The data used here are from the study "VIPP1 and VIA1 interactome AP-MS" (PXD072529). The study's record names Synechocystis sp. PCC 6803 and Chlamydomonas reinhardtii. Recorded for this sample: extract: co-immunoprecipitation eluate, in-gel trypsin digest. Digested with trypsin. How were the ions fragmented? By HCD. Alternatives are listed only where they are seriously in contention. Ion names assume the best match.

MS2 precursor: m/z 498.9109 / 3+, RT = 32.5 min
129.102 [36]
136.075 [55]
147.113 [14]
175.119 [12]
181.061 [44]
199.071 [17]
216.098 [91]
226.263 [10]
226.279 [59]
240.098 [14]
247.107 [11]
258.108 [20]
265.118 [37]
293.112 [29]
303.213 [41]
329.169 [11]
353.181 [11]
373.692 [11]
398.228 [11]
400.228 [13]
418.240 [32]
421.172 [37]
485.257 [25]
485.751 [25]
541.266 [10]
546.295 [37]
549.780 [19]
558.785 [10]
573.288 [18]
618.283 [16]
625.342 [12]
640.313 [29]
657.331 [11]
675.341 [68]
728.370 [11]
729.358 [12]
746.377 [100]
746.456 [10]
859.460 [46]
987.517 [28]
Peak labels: 147.113 [y1 +K], 303.213 [y2 +R], 418.240 [y3 +N[Deamidated]], 546.295 [y4 +Q], 675.341 [y5 +E], 746.377 [y6 +A], 373.692 [y6(2+)], 859.460 [y7 +L], 987.517 [y8 +Q], 558.785 [y9(2+) +E], 640.313 [y10(2+) +Y], 216.098 [b2 +SQ], 129.102 [y1-H2O], 400.228 [y3-H2O], 657.331 [y5-H2O], 329.169 [y5-H2O(2+)], 728.370 [y6-H2O], 729.358 [y6-NH3], 485.257 [y8-H2O(2+)], 485.751 [y8-NH3(2+)], 549.780 [y9-H2O(2+)], 199.071 [b2-NH3], 240.098 [EQ-H2O internal], 258.108 [EQ internal], 265.118 [YE-CO internal], 293.112 [YE internal], 421.172 [QYE internal], 136.075 [immonium Y]
Sequences that fit:
* SQYEQLAEQN[Deamidated]RK [98%]
Mods: deamidation on N10; Monoisotopic mass: 1493.7110 Da; Matched intensity: 80%; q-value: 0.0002; Precursor neutral mass: 1493.711 Da; Order not shown by the fragments: S1-Q2